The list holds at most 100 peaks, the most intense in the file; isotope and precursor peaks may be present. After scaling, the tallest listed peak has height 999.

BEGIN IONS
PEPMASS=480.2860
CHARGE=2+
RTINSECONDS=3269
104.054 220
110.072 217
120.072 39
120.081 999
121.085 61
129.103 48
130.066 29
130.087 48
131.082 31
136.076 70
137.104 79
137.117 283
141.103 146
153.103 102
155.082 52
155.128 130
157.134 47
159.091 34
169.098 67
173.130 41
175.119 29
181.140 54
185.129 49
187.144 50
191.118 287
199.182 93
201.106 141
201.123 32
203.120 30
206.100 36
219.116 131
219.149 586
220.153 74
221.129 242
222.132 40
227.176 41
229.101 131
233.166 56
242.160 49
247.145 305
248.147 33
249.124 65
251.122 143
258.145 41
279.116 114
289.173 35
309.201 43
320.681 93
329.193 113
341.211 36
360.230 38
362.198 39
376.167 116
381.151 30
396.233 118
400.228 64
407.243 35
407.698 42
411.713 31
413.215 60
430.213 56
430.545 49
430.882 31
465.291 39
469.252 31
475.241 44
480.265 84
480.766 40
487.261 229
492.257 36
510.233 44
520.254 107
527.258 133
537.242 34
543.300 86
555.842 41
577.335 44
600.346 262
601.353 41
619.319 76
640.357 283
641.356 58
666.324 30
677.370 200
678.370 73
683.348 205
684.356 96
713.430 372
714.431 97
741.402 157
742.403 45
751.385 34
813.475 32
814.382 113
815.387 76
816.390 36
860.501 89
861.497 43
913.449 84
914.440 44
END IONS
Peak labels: 155.128 is y1 +K(+8) | 242.160 is y2 +S | 329.193 is y3 +S | 400.228 is y4 +A | 487.261 is y5 +S | 600.346 is y6 +I | 713.430 is y7 +L | 860.501 is y8 +F | 247.145 is b2 +VF | 360.230 is b3 +L | 137.117 is y1-H2O | 469.252 is y5-H2O | 219.149 is a2 | 120.081 is immonium F | 121.085 is immonium F M+1 | 220.153 is a2 M+1 | 248.147 is b2 M+1 | 601.353 is y6 M+1 | 714.431 is y7 M+1 | 861.497 is y8 M+1
Top candidate: VFLISASSK(+8)
Confidence: 99%
Modifications: a heavy SILAC label on K9 | Molecular formula: C38[13C]6H74N8[15N]2O13 | Monoisotopic mass: 958.5579 Da | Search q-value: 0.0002 | Measured neutral mass: 958.557 Da

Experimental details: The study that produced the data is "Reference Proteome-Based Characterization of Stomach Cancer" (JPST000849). organism=Homo sapiens. Conditions of this sample: strain: SNU-1; material: cells; health: stomach cancer; fraction: fraction 7. Digestion was done with trypsin. Instrument = Q Exactive; fragmentation = HCD.